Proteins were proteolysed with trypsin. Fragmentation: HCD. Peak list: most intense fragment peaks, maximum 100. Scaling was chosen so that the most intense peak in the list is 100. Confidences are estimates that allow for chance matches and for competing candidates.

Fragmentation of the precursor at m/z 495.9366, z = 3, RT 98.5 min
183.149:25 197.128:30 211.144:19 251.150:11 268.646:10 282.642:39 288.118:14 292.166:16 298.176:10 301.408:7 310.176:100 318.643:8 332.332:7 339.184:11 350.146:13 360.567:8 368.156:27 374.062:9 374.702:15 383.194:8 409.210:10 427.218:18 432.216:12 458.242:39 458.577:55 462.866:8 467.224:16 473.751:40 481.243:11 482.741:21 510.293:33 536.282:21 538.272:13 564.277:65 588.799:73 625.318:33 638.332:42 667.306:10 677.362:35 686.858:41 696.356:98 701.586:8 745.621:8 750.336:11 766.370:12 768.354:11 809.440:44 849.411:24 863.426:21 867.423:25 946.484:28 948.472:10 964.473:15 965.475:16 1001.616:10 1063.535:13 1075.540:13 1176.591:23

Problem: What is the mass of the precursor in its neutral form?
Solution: In daltons, 1484.788, from (m/z − 1.00728) × 3.

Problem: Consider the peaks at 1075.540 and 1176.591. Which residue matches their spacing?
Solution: A residue mass of 101.048, that of threonine (T), matches the observed gap of 101.051.

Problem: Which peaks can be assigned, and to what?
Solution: 310.176 y2 +YK, 510.293 y4 +TV, 625.318 y5 +D, 696.356 y6 +A, 809.440 y7 +I, 473.751 y8^2 +H, 1075.540 y9 +E, 538.272 y9^2, 1176.591 y10 +T, 588.799 y10^2, 638.332 y11^2 +V, 686.858 y12^2 +P, 458.242 y12^3, 211.144 b2 +LP, 677.362 b6, 339.184 b6^2, 292.166 y2-18, 183.149 a2, 197.128 int PV, 251.150 int HI, 288.118 int ADT, 298.176 int PVT, 350.146 int TEH-18, 368.156 int TEH, 427.218 int PVTE, 467.224 int VTEH, 481.243 int TEHI, 564.277 int PVTEH, 458.577 y12^3 13C

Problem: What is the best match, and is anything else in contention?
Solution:
#1 LPVTEHIADTVYK - secure, 99%